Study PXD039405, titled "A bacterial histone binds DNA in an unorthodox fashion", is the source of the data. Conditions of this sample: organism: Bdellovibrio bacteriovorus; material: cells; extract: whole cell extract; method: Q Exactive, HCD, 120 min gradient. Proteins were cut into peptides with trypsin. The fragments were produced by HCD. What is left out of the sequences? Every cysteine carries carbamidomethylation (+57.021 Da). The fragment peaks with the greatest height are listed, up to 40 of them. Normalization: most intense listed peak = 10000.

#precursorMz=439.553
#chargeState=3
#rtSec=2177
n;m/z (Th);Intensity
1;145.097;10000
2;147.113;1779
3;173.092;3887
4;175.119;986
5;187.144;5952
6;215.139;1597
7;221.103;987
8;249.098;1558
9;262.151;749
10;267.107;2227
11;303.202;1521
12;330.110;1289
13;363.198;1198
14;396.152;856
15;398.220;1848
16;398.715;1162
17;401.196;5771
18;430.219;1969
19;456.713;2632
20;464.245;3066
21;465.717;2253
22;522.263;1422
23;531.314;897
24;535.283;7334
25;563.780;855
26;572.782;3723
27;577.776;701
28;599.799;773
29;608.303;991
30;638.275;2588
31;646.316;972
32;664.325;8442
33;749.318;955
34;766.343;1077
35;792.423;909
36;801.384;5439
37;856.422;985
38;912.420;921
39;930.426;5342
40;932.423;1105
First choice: TATIEHEATTSR (prob. 70%) or TATLEHEATTSR (prob. 25%)
Fragment assignments under the best match:
a2: 145.10
b2: 173.09
y1: 175.12
int TI-CO: 187.14
int TI: 215.14
int EH-H2O: 249.10
y2: 262.15
int EH: 267.11
y3: 363.20
int EHE: 396.15
y7++: 401.20
y8-H2O++: 456.71
y4: 464.25
y8++: 465.72
y9++: 522.26
y5: 535.28
y10-H2O++: 563.78
y10++: 572.78
y11++: 608.30
y6-H2O: 646.32
y6: 664.33
y7: 801.38
y8-H2O: 912.42
y8: 930.43